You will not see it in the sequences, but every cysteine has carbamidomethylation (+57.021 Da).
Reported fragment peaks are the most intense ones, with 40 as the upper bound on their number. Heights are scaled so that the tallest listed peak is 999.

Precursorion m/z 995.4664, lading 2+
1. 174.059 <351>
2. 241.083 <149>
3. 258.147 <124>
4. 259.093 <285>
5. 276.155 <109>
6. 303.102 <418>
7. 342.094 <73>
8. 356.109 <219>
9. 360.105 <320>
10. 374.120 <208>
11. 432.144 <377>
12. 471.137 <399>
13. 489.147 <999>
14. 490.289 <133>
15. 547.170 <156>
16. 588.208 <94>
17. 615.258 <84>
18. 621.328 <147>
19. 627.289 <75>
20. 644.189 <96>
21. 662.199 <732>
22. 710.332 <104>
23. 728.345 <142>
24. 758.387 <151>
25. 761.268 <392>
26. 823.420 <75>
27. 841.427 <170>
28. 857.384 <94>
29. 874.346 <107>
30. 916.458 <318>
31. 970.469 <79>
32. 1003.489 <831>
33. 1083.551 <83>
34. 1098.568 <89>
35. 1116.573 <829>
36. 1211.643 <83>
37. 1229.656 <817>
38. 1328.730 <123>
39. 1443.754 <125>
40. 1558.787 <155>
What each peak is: y2 +EK at 276.155; y4 +TI at 490.289; y5 +M at 621.328; y6 +H at 758.387; y8 +GT at 916.458; y9 +S at 1003.489; y10 +I at 1116.573; y11 +I at 1229.656; y12 +V at 1328.730; y13 +D at 1443.754; y14 +D at 1558.787; b1 +[Acetyl]-M at 174.059; b2 +E at 303.102; b3 +E at 432.144; b4 +D at 547.170; b5 +D at 662.199; b6 +V at 761.268; b7 +I at 874.346; y2-H2O at 258.147; y7-H2O at 841.427; y10-H2O at 1098.568; y11-H2O at 1211.643; b5-H2O at 644.189; int EE-H2O at 241.083; int EE at 259.093; int EDD-H2O at 342.094; int EED-H2O at 356.109; int EDD at 360.105; int EED at 374.120; int EEDD at 489.147
Best candidate: [Acetyl]-MEEDDVIISGTHMTIEK (confidence 99%)
Calculated monoisotopic mass: 1988.9071 Da

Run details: The sample: organism: Plasmodium falciparum; strain: NF54; extract: streptavidin pull-down of biotinylated proteins; method: nanoLC-MS/MS Orbitrap Exploris 480 DDA positive mode. Proteolysis: trypsin. Precursor fragmentation: HCD.